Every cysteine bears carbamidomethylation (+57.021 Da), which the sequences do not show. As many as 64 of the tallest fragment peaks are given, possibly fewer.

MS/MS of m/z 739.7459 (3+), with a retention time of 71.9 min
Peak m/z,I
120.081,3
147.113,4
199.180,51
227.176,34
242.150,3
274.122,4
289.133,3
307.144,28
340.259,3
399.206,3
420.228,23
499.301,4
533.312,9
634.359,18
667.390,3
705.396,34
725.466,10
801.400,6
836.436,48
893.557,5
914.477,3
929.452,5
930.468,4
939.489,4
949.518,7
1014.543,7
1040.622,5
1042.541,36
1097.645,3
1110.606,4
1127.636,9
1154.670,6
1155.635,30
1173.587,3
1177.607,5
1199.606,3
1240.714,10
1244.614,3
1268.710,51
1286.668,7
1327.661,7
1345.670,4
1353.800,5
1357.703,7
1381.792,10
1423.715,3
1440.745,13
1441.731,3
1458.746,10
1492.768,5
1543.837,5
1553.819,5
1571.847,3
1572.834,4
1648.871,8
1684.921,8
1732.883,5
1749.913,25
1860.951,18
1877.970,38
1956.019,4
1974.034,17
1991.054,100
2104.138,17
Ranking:
1) LLLQTRPAFGGNIMATILCK (0.99)
Modified residues: only the fixed ones | Formula: C99H169N27O26S2 | Theoretical neutral mass: 2216.2174 Da | Error: -0.7 ppm | Bonds covered: 18 of 19 | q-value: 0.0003 | Order not shown by the fragments: P7-A8
Identified fragments:
1991.054: y18
199.180: a2
1268.710: b12
836.436: y7
1877.970: y17
705.396: y6
227.176: b2
307.144: y2
1749.913: y16
420.228: y3
634.359: y5
1860.951: y17-NH3
2104.138: y19
1974.034: y18-NH3
1381.792: b13
1240.714: a12
725.466: b6
533.312: y4
1684.921: b16
1648.871: y15
949.518: y8
1154.670: b11
1353.800: a13
1732.883: y16-NH3
893.557: b8
1177.607: y11
1492.768: y14
1040.622: b9
274.122: internal-LC
147.113: y1
499.301: internal-LQTR
939.489: y17++
340.259: b3
242.150: internal-LQ
1097.645: b10
289.133: y2-H2O
120.081: imm. F

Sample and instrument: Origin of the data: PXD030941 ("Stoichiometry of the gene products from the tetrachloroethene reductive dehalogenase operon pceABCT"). Protease for the digest: trypsin. The instrument in this experiment was Orbitrap Exploris 480.